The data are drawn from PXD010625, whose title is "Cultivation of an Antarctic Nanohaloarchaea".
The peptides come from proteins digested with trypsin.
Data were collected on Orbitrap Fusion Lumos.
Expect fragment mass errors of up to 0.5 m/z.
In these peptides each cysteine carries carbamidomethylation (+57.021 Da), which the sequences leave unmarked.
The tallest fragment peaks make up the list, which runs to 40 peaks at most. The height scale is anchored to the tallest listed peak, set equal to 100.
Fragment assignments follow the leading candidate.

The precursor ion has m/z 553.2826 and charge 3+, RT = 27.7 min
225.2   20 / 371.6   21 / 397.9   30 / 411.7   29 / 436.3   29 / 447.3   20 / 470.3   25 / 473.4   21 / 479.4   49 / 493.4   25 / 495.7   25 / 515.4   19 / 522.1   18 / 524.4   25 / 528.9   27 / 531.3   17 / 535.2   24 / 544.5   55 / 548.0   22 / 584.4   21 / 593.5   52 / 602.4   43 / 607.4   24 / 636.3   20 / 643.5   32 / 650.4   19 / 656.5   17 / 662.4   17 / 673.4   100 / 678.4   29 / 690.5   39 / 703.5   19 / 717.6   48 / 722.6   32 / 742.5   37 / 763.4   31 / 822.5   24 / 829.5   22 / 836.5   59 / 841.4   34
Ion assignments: y4 = 473.4, y5 = 602.4, y6 = 673.4, y7 = 836.5, y12 2+ = 717.6, b2 = 225.2, b6 = 636.3, b7 = 822.5, b7 2+ = 411.7, b8 2+ = 493.4, b9 2+ = 528.9, b10 2+ = 593.5, y5-H2O or b10-H2O 2+ = 584.4
Ranked matches:
1. SHKPGEWYAEVVQK [0.90]
Mods: none; Chemical formula: C76H112N20O22; Intensity explained: 40%; Bond coverage: 6 of 13; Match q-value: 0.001